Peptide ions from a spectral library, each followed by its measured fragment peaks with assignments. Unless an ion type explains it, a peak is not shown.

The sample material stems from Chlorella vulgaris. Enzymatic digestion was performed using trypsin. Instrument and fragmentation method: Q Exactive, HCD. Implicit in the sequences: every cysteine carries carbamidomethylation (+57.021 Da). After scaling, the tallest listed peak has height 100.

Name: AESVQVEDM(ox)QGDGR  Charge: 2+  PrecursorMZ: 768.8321
101.071	17	Imm-Q
102.055	26	Imm-E
159.113	50	internal SV-CO
173.092	52	a2
187.107	32	internal SV
199.071	9	internal ES-H2O
200.140	20	internal VQ-CO
201.087	88	b2
217.081	7	internal ES
228.134	27	internal VQ
232.140	68	y2
245.077	12	internal ED
270.108	100	b3-H2O
288.118	67	b3
297.154	9	internal SVQ-H2O
315.165	36	internal SVQ
347.166	9	y3
359.191	16	a4
369.177	40	b4-H2O
387.186	15	b4
404.185	24	y4
497.234	10	b5-H2O
532.246	16	y5
566.734	17	y10-H2O 2+
615.284	28	y6-CH4SO
679.280	24	y6
730.309	30	y7-CH4SO
794.308	33	y7
859.352	57	y8-CH4SO
905.331	8	y8-H2O
923.352	69	y8
958.423	54	y9-CH4SO
1022.419	64	y9
1086.480	39	y10-CH4SO
1150.479	46	y10
1249.545	4	y11
Match confidence: 0.99